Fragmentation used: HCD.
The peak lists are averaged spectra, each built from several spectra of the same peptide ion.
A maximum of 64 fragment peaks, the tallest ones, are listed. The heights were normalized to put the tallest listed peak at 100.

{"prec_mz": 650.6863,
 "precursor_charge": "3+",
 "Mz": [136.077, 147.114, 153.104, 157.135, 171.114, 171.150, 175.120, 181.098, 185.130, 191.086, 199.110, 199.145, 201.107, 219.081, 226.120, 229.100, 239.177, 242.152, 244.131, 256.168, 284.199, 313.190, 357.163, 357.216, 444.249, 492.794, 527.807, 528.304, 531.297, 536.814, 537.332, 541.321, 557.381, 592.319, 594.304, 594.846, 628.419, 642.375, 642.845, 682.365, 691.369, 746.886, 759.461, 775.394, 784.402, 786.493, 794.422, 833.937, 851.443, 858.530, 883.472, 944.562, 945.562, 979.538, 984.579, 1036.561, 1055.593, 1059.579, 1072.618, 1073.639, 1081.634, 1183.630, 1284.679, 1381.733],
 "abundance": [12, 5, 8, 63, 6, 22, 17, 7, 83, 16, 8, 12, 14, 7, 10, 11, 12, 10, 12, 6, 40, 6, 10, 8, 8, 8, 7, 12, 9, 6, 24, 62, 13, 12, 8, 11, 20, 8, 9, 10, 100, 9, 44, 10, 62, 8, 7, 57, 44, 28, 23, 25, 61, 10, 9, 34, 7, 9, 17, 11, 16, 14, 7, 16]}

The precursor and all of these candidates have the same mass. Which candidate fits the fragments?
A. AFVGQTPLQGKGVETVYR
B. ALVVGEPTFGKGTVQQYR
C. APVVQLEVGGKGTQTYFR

B, sequence ALVVGEPTFGKGTVQQYR.

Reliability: near certain, 99%
Fragment ions:
| m/z | ion |
|---|---|
| 136.077 | Y immonium |
| 157.135 | a2 |
| 171.114 | PT-CO internal |
| 171.150 | VV-CO internal |
| 175.120 | y1 |
| 181.098 | PT-H2O internal |
| 185.130 | b2 |
| 199.110 | PT internal |
| 199.145 | VV internal |
| 256.168 | VVG internal |
| 284.199 | b3 |
| 531.297 | PTFGK internal |
| 592.319 | y10 2+ |
| 594.304 | y4 |
| 642.845 | y11 2+ |
| 682.365 | y12-H2O 2+ |
| 691.369 | y12 2+ |
| 746.886 | y13-H2O 2+ |
| 775.394 | y14-H2O 2+ |
| 784.402 | y14 2+ |
| 794.422 | y6 |
| 833.937 | y15 2+ |
| 851.443 | y7 |
| 883.472 | y16 2+ |
| 979.538 | y8 |
| 1036.561 | y9 |
| 1183.630 | y10 |
| 1284.679 | y11 |
| 1381.733 | y12 |